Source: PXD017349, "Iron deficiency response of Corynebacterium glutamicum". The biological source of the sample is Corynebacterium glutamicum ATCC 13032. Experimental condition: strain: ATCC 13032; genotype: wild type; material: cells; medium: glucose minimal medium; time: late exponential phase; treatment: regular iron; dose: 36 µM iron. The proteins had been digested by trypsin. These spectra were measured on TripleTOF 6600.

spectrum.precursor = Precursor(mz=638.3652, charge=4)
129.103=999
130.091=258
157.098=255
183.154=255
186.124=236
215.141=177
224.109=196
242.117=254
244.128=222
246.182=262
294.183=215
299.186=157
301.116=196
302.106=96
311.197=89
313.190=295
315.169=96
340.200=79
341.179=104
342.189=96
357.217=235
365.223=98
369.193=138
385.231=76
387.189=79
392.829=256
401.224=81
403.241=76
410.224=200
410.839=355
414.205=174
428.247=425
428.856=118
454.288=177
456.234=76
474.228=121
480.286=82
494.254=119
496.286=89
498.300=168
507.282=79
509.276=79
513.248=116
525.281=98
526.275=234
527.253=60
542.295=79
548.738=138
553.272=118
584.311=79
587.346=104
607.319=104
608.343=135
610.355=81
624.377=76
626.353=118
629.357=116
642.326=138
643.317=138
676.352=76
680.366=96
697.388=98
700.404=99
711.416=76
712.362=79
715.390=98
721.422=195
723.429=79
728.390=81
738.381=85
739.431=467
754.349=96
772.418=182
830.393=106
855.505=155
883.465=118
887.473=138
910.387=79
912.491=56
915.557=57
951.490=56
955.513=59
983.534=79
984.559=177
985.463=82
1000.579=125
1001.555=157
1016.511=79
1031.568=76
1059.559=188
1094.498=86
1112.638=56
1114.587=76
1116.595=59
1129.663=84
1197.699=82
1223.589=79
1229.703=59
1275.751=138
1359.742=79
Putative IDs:
#1 IGKEPITIPSGVETKIDGQLVEVK (0.90)
Elemental formula: C114H196N28O37
Monoisotopic mass: 2549.4316 Da
Precursor error: +0.0 ppm
Intensity explained: 22%
Backbone bonds with an ion: 6 of 23
Neutral mass: 2549.432 Da
Labelled peaks: y1-H2O 129.103; b7 739.431; b4 428.247; y2 246.182; y3-H2O 357.217; b7-H2O 721.422; y8 887.473; y9 1000.579; b5-H2O 507.282; y9-NH3 983.534; y11 1229.703